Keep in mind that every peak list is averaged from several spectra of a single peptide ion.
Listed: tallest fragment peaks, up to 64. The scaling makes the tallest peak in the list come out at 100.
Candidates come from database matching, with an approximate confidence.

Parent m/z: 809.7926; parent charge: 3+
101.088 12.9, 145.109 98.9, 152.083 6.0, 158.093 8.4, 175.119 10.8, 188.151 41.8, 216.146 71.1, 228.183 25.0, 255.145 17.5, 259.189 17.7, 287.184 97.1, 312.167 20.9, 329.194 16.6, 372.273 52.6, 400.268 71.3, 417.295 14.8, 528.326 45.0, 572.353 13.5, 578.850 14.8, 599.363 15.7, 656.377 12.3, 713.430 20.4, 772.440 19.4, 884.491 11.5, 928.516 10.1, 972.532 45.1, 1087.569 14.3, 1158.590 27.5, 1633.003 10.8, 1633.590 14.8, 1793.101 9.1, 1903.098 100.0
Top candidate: (itraq4)-AALQAGIDK(itraq4)LADC(cam)VGLTLGPR
Match confidence: confident, 99%
Chemical formula: C100[13C]6H183N29[15N]2O31S; Calculated mass: 2426.3559 Da; Bond coverage: 12 of 20; Source protein: Chaperonin 60 subunit alpha 1, chloroplastic (CPN60A1, P21238); Species: Arabidopsis thaliana; Order taken from the database: G6-D8, A11-D12, C13-V14, G15-L18, G19-P20
Annotation:
101.088 12.9 [unknown], 145.109 98.9 [whole tag], 152.083 6.0 [unknown], 158.093 8.4 [y1-NH3], 175.119 10.8 [y1], 188.151 41.8 [a1], 216.146 71.1 [b1], 228.183 25.0 [unknown], 255.145 17.5 [y2-NH3], 259.189 17.7 [a2], 287.184 97.1 [b2], 312.167 20.9 [y3-NH3], 329.194 16.6 [y3], 372.273 52.6 [a3], 400.268 71.3 [b3], 417.295 14.8 [unknown], 528.326 45.0 [b4], 572.353 13.5 [internal DK(itraq4)LA], 578.850 14.8 [b9++], 599.363 15.7 [b5], 656.377 12.3 [unknown], 713.430 20.4 [y7], 772.440 19.4 [y13++], 884.491 11.5 [b8], 928.516 10.1 [unknown], 972.532 45.1 [y9], 1087.569 14.3 [unknown], 1158.590 27.5 [y11], 1633.003 10.8 [unknown], 1633.590 14.8 [unknown], 1793.101 9.1 [unknown], 1903.098 100.0 [unknown]

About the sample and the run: The material is from Arabidopsis thaliana. The data were collected using HCD fragmentation.